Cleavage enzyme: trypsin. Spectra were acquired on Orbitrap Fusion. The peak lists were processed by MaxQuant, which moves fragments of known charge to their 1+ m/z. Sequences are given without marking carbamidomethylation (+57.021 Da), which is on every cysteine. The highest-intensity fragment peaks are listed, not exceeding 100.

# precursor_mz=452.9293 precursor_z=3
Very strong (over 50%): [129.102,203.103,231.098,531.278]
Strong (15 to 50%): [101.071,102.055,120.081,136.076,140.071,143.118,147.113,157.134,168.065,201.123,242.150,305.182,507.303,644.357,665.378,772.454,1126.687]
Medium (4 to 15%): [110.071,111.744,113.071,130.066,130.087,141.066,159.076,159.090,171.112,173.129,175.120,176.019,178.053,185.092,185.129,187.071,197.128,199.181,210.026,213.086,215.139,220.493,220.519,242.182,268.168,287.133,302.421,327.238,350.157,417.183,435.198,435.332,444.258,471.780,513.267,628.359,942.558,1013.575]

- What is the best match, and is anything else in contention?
  - TELAGLKLPEGTK - 0.99

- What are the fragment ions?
  102.055 → imm. E
129.102 → y1-H2O
130.087 → y1-NH3
141.066 → internal GT-H2O
143.118 → internal GL-CO
147.113 → y1
157.134 → internal LA-CO
159.076 → internal GT
171.112 → internal GL
185.129 → internal LA
187.071 → internal EG
203.103 → a2
213.086 → b2-H2O
231.098 → b2
242.150 → internal LAG
305.182 → y3
471.780 → y9++
507.303 → y10++
513.267 → y5-H2O
531.278 → y5
628.359 → y12++
644.357 → y6
772.454 → y7
942.558 → y9
1126.687 → y11

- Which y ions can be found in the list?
  y1, y3, y5, y6, y7, y9, y10, y11 and y12.

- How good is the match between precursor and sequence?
  Computed m/z 452.9293, giving 0.0 ppm error.

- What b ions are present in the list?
  b2.

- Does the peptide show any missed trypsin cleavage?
  missed=1; after K7.